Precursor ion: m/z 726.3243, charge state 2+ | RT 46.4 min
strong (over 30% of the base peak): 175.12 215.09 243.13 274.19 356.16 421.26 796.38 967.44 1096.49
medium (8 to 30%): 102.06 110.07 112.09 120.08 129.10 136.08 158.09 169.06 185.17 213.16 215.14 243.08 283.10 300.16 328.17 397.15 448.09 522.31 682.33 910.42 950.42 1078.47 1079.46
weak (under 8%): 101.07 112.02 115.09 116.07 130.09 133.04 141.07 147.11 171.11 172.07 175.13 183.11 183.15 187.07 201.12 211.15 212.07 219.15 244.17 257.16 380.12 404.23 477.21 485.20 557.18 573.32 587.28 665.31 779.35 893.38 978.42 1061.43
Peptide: C(pyrocam)VIEGNNC(cam)TFVR (confidence 75%); or something unlisted (confidence 25%)
Labelled peaks:
m/z 102.06: imm(E)
m/z 112.09: imm(R-17)
m/z 120.08: imm(F)
m/z 133.04: imm(C(cam))
m/z 158.09: y1-17
m/z 169.06: EG-18 internal
m/z 172.07: GN internal
m/z 175.12: y1
m/z 185.17: VI-28 internal
m/z 187.07: EG internal
m/z 213.16: VI internal
m/z 215.09: a2
m/z 215.14: IE-28 internal
m/z 243.08: b2
m/z 243.13: IE internal
m/z 257.16: y2-17
m/z 274.19: y2
m/z 300.16: IEG internal
m/z 328.17: a3
m/z 356.16: b3
m/z 404.23: y3-17
m/z 421.26: y3
m/z 485.20: b4
m/z 522.31: y4
m/z 665.31: y5-17
m/z 682.33: y5
m/z 779.35: y6-17
m/z 796.38: y6
m/z 910.42: y7
m/z 950.42: y8-17
m/z 967.44: y8
m/z 1078.47: y9-18
m/z 1079.46: y9-17
m/z 1096.49: y9

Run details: Source species: Homo sapiens. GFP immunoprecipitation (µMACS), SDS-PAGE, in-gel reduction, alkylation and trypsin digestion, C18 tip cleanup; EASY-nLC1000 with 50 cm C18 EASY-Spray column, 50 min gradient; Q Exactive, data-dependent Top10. The sample: strain: Flp-In T-REx HEK293; material: cell lysate; genotype: stable expression of EGFP-CALCOCO1; treatment: bait: EGFP-CALCOCO1; extract: GFP immunoprecipitate. enzyme=trypsin. Run on Q Exactive, fragmented with HCD.